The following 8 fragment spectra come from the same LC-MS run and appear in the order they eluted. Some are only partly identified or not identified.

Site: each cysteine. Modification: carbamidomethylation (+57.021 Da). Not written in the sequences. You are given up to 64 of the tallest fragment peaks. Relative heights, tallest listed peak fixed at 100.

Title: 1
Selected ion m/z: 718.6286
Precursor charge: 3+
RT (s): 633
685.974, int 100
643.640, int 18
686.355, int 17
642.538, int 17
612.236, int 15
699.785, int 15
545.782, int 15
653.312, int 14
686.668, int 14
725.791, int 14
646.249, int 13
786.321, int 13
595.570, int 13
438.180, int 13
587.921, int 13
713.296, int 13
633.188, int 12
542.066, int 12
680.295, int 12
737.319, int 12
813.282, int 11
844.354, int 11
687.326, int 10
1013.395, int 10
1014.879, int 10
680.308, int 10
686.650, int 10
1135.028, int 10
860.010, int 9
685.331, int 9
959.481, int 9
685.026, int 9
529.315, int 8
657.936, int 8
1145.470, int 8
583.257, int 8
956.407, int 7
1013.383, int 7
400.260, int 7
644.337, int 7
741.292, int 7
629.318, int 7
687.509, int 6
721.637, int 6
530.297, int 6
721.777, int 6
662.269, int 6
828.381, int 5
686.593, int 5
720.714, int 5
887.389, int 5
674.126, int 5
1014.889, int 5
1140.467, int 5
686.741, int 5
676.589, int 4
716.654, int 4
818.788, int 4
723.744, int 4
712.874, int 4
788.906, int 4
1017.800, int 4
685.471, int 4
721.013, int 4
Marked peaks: y3 400.260, y4 529.315, y5 644.337, y13++ 786.321, y17++ 1013.383, b5 583.257, b14++ 813.282, y7-H3PO4 828.381, y13-H3PO4++ 737.319, parent-H3PO4+++ 685.974
Proposed sequence: KS(+79.97)SSISEEKGDS(+79.97)DDEKPR (very low, 35%); else KSS(+79.97)SISEEKGDS(+79.97)DDEKPR (very low, 25%); else KSSS(+79.97)ISEEKGDS(+79.97)DDEKPR (very low, 15%); else KS(+79.97)SSIS(+79.97)EEKGDSDDEKPR (very low, 5%)

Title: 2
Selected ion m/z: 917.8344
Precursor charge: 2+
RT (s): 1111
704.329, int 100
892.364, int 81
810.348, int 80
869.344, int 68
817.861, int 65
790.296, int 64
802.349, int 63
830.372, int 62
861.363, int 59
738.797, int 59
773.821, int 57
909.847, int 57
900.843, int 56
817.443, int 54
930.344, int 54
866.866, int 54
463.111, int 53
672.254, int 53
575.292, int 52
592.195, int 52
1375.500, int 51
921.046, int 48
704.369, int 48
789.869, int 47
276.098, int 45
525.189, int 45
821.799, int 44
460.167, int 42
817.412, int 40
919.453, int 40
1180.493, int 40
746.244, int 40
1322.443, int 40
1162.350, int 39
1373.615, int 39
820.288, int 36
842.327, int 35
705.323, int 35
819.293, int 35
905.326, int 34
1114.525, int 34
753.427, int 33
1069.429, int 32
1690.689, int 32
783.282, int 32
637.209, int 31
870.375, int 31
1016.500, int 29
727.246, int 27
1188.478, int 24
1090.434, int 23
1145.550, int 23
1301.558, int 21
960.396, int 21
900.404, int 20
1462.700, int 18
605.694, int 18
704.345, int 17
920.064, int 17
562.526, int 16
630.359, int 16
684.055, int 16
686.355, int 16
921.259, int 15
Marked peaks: y6 790.296, y7 905.326, b7 930.344
Proposed sequence: MS(+79.97)YEPNKDPY(+79.97)GSMR (low, 50%); else MSY(+79.97)EPNKDPY(+79.97)GSMR (very low, 5%)

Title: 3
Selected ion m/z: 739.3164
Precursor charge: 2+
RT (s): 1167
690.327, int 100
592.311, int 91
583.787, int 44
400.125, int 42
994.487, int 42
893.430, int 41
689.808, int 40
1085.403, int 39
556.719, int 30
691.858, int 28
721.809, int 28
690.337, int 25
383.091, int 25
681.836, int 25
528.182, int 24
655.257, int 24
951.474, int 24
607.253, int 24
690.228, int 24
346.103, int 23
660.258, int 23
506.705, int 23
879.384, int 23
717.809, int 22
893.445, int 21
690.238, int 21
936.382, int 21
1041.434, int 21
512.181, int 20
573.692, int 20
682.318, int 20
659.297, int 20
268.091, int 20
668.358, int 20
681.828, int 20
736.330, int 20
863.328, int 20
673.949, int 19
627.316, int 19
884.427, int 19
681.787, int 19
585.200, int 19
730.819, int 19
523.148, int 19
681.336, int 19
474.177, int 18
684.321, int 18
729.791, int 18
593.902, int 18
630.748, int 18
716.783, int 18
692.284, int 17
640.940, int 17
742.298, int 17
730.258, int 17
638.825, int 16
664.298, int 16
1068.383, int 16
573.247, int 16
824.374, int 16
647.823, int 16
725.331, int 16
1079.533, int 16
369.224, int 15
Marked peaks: y5 592.311, y8 893.430, y9 994.487, b3 383.091, b5 585.200, parent-H3PO4++ 690.327
Proposed sequence: S(+79.97)QSTTSDVPANYK (medium, 65%); else SQS(+79.97)TTSDVPANYK (very low, 20%)

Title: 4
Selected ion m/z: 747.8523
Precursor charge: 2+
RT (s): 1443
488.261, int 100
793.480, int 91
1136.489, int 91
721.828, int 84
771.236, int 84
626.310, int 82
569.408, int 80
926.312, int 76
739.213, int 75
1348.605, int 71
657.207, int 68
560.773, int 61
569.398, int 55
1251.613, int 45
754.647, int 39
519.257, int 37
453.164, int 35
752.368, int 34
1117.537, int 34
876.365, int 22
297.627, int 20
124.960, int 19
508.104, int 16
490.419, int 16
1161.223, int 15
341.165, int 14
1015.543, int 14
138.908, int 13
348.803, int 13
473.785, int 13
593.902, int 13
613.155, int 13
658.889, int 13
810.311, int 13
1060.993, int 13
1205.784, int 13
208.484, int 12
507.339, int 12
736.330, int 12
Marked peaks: y5 569.398, y7 793.480, y10 1251.613, y10++ 626.310, b7 926.312, b11 1348.605, b6-H2O 771.236
Proposed sequence: NETY(+79.97)NSHPLLVK (medium, 70%)

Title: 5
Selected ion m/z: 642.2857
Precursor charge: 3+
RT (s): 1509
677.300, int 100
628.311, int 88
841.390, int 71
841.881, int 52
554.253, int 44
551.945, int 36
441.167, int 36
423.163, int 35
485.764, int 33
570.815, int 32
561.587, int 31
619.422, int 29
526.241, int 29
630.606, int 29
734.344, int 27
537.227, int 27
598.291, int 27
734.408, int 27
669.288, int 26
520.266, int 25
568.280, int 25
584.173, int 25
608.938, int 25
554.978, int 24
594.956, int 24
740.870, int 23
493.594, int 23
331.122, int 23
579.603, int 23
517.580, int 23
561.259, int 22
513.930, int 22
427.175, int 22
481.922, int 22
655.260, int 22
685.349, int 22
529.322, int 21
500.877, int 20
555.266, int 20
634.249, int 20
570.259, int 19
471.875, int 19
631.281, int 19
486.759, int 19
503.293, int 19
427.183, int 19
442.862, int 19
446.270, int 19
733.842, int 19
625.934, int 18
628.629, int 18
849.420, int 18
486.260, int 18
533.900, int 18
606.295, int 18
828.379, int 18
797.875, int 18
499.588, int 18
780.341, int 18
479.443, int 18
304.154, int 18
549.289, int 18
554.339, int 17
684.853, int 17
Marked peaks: y4 446.270, y5 503.293, y9++ 485.764, y12++ 677.300, y13++ 733.842, y14++ 797.875, y15++ 841.390, y15+++ 561.259, b3 331.122, y5-NH3 486.260, y10-H3PO4++ 520.266, y12-H3PO4++ 628.311, y13-H3PO4++ 684.853, y16-H3PO4++ 849.420, b4-H2O 441.167, b5-H2O 554.253, b6-H2O 669.288, y13-H3PO4++ 13C 685.349, y13++ 13C 734.344
Proposed sequence: ENSQLDTS(+79.97)PPCLGGNKK (fairly high, 85%); else ENSQLDT(+79.97)SPPCLGGNKK (very low, 10%)

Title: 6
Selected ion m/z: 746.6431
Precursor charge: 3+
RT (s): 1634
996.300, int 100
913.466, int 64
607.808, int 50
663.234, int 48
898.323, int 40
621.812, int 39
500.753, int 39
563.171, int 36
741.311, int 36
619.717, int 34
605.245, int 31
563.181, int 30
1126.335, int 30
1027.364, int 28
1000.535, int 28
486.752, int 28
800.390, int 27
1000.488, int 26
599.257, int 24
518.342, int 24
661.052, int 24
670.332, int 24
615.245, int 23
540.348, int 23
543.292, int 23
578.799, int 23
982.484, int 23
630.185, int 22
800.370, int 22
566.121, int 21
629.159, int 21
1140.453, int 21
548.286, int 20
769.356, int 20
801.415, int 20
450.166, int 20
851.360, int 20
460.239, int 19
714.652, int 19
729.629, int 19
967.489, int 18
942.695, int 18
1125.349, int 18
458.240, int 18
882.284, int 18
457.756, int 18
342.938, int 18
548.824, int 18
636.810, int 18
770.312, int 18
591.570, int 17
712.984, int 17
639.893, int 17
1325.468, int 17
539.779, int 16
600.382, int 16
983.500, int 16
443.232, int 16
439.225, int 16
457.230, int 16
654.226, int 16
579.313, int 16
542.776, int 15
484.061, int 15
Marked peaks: y3 439.225, y4 599.257, y7 996.300, y8 1125.349, y8++ 563.171, y9++ 619.717, y10 1325.468, y10++ 663.234, b8 800.370, b9 913.466, b9++ 457.230, b10 1000.488, b10++ 500.753, b12++ 621.812, y7-H3PO4 898.323, y8-H3PO4 1027.364, y9-H3PO4 1140.453, y10-H2O++ 654.226, b10-H2O 982.484, b11-H2O++ 548.286, b13-H2O++ 670.332, b16-H3PO4++ 851.360
Proposed sequence: KPAESETGLSLEDS(+79.97)DCYEK (fairly high, 90%)

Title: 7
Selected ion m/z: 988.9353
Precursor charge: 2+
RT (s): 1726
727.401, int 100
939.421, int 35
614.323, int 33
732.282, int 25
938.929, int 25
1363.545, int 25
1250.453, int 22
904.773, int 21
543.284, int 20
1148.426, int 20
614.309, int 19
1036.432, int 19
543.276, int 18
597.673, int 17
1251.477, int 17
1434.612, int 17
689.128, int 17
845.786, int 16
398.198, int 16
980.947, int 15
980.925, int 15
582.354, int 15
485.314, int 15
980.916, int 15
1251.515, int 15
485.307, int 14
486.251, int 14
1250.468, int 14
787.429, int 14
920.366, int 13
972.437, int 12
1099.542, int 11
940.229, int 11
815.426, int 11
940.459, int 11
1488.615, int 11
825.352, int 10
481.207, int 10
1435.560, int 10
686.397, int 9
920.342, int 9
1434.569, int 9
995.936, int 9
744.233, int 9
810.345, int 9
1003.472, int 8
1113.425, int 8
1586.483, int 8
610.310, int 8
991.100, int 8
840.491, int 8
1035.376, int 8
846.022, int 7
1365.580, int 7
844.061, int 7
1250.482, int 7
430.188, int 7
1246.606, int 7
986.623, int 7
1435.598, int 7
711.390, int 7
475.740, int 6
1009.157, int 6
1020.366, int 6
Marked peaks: y5 732.282, y7 920.342, y8 1035.376, y10 1250.468, y11 1363.545, y12 1434.569, b5 543.276, b6 614.309, b7 727.401, b13 1488.615, y10 13C 1251.477, y12 13C 1435.560
Proposed sequence: SQIDVALSQDSTY(+79.97)QGER (fairly high, 85%)

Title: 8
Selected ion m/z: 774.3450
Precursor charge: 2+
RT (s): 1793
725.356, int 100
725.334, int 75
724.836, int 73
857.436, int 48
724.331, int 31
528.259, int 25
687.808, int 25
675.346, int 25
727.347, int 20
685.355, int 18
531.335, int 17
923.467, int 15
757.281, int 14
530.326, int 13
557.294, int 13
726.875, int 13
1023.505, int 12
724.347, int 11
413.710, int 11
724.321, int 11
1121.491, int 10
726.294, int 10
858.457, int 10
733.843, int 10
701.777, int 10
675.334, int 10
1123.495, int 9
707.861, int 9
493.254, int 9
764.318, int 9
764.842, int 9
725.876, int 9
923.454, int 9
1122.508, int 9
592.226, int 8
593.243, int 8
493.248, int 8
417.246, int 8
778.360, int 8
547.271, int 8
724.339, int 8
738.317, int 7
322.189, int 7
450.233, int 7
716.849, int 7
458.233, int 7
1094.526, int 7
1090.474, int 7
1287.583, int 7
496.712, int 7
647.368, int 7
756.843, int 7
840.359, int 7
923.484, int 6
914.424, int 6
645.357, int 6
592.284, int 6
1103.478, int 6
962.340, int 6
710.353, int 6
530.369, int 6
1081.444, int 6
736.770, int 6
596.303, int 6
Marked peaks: y5 596.303, y6 727.347, y7++ 413.710, y8 923.467, y9 1090.474, b4 458.233, y4-H2O 450.233, y12-NH3++ 701.777, parent-H3PO4++ 725.356
Proposed sequence: KDDVS(+79.97)PVMQFSSK (fairly high, 90%)

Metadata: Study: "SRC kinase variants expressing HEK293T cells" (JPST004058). The sample analysed here came from Homo sapiens. Sample details: strain: HEK293T; material: cell lysate; extract: TiO2 phosphopeptide enrichment. Protease: trypsin.